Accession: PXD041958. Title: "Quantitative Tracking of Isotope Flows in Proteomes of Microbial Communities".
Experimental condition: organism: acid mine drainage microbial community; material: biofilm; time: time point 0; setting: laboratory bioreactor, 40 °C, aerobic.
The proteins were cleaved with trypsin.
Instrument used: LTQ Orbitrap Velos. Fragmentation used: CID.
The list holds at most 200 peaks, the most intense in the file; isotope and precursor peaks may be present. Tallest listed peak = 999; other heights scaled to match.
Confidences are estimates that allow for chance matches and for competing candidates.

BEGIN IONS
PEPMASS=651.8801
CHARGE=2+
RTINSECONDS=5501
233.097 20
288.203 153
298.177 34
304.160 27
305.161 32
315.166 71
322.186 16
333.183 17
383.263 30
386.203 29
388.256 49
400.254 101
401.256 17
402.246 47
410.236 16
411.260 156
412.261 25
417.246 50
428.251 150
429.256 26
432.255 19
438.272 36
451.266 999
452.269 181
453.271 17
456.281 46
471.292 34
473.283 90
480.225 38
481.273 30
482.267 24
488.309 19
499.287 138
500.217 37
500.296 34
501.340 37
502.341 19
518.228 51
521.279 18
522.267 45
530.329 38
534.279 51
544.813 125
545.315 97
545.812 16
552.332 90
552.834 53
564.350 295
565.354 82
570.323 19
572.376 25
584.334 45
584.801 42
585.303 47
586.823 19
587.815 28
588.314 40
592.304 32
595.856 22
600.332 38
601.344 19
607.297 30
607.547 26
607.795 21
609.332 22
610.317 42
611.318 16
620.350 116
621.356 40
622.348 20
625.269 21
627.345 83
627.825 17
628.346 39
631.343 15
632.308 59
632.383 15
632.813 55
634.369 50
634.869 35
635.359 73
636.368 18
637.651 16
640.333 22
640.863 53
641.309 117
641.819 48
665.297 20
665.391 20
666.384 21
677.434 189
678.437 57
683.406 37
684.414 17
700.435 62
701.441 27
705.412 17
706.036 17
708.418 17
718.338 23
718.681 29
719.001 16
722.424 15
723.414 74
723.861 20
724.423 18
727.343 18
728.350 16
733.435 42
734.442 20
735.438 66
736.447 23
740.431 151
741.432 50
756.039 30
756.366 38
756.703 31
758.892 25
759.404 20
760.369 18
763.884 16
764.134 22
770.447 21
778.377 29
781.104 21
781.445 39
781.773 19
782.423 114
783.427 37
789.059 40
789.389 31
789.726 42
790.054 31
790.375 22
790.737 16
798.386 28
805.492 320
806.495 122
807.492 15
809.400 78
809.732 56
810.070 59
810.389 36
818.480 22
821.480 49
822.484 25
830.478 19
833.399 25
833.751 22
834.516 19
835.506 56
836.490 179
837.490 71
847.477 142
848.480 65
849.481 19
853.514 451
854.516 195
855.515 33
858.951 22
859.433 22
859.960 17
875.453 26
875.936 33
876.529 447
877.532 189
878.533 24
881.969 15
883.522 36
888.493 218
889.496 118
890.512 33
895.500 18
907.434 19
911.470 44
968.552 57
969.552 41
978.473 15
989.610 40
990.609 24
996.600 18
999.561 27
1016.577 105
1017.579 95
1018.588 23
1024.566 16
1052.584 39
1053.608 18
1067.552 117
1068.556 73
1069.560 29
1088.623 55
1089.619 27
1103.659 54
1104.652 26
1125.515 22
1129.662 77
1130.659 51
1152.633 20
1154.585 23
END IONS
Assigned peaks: 288.203 [y2], 402.246 [y3], 438.272 [b5-H2O], 456.281 [b5], 473.283 [y4], 544.813 [y10 2+], 545.315 [y10 2+ isotope], 545.812 [y10 2+ 2nd isotope], 570.323 [b6], 620.350 [y5], 621.356 [y5 isotope], 665.391 [b7-H2O], 666.384 [b7-NH3], 683.406 [b7], 684.414 [b7 isotope], 733.435 [y6], 734.442 [y6 isotope], 830.478 [b8], 847.477 [y7], 848.480 [y7 isotope], 849.481 [y7 2nd isotope], 1088.623 [y10], 1089.619 [y10 isotope]
Putative peptide: TLAGINLFANIR
Confidence in the match: 0.90
PTMs: none
Mass error: +0.1 ppm
Order taken from the database: T1-L2, A3-I5, I11-R12